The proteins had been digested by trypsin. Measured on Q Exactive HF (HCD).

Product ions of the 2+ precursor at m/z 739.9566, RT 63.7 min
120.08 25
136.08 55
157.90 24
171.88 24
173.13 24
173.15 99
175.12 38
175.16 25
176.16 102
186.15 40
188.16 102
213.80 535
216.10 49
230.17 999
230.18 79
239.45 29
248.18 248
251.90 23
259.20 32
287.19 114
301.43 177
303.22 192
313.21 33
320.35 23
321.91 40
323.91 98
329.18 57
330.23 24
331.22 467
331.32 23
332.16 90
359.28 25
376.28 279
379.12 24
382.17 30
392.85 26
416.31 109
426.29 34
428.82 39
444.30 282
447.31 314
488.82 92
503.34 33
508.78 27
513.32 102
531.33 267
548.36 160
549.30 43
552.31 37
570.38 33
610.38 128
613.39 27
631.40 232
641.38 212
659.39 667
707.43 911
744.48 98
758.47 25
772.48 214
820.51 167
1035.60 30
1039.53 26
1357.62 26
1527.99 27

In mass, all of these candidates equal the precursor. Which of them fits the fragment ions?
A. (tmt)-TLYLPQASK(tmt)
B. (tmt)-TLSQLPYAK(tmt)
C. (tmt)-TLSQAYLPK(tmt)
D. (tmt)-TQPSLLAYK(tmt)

B ((tmt)-TLSQLPYAK(tmt)). Matched b and y ions: 4 for A, 11 for B, 7 for C and 3 for D.

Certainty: almost certain, 99%
Peaks accounted for: intact tag (230.17), y4 (707.43), b4 (659.39), b1 (331.22), y2 (447.31), b2 (444.30), y1 (376.28), b3 (531.33), a4 (631.40), b5 (772.48), b4-H2O (641.38), a1 (303.22), y5 (820.51), y3 (610.38), a2 (416.31), b3-H2O (513.32), a5 (744.48), PYA internal (332.16), LSQ internal (329.18), Imm-Y (136.08), SQ internal (216.10), b2-H2O (426.29), a3 (503.34), y7 (1035.60)